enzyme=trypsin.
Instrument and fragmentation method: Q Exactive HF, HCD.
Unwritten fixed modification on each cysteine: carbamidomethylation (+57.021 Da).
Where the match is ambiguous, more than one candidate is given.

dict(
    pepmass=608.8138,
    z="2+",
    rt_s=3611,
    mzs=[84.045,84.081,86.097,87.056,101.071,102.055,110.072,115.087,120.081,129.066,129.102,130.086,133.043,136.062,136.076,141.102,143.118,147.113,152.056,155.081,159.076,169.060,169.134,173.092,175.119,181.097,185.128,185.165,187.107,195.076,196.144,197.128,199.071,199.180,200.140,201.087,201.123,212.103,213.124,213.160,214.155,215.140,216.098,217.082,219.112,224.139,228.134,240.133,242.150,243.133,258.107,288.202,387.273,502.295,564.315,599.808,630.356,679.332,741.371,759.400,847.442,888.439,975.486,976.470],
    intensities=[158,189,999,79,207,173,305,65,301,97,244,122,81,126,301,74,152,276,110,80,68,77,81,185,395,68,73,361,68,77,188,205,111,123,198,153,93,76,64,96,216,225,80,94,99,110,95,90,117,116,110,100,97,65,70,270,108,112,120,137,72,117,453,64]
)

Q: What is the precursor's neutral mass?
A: The m/z less the proton mass (1.00728), all multiplied by 2, is 1215.613 Da.

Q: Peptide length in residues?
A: It contains 10 residues.

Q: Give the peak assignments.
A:
mz,ion
175.12,y(1)
387.27,y(3)
502.30,y(4)
630.36,y(5)
759.40,y(6)
888.44,y(7)
975.49,y(8)
242.15,b(2)
224.14,b(2)-H2O
101.07,a(1)
214.16,a(2)
599.81,parent-H2O^2
84.05,immonium E-H2O
86.10,immonium L/I
102.06,immonium E

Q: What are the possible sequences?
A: QLSEEQDLVR
P(correct): 99%
Runners-up: none

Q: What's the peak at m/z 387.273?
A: The signal at m/z 387.273 corresponds to y(3), namely the last 3 residues (LVR), charge 1+.

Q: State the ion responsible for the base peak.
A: Identity of m/z 86.097: immonium L/I - the immonium ion of leucine or isoleucine.

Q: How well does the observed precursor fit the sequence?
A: Theoretical m/z = 608.8120, thus error = +2.9 ppm.

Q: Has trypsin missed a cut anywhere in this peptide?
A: No site was missed.